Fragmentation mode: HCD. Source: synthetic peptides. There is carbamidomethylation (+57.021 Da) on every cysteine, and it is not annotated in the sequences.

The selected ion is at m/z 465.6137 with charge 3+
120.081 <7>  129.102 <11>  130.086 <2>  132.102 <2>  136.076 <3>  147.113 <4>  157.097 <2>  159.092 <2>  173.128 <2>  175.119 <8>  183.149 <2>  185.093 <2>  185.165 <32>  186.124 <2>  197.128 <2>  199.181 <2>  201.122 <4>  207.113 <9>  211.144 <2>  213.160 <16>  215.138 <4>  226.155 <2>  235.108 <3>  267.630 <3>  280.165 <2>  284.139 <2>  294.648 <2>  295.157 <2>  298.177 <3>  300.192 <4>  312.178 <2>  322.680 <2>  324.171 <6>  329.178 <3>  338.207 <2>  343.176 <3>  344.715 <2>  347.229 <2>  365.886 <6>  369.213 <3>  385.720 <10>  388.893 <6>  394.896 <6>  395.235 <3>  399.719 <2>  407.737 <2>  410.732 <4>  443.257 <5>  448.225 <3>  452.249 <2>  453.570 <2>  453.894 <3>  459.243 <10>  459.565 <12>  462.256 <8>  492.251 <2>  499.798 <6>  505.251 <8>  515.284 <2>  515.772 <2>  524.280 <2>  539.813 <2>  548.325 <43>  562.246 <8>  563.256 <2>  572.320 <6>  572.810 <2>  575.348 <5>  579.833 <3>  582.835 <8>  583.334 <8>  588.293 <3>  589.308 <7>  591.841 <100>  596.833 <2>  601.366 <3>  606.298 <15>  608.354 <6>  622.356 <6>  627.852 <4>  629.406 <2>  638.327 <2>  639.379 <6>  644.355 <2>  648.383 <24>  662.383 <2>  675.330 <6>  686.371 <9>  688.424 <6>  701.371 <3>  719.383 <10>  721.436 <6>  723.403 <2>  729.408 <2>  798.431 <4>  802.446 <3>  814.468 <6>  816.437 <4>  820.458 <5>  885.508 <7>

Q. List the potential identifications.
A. VLSPLAKNLFHR
How sure: firm

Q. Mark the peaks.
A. 591.841 = y10 2+, 548.325 = y9 2+, 185.165 = a2, 648.383 = y11 2+, 213.160 = b2, 459.243 = y3, 686.371 = y5, 583.334 = y10-H2O 2+ isotope, 582.835 = y10-H2O 2+, 175.119 = y1, 120.081 = imm(F), 885.508 = y7, 365.886 = y9 3+, 394.896 = y10 3+, 814.468 = y6, 499.798 = y8 2+, 639.379 = y11-H2O 2+, 443.257 = y7 2+, 201.122 = internal LS, 300.192 = b3, 298.177 = internal LSP, 369.213 = internal SPLA, 185.093 = internal SP, 312.178 = y2, 539.813 = y9-NH3 2+, 173.128 = internal LS-CO, 280.165 = internal LSP-H2O, 183.149 = internal PL-CO, 211.144 = internal PL, 407.737 = y6 2+, 157.097 = internal SP-CO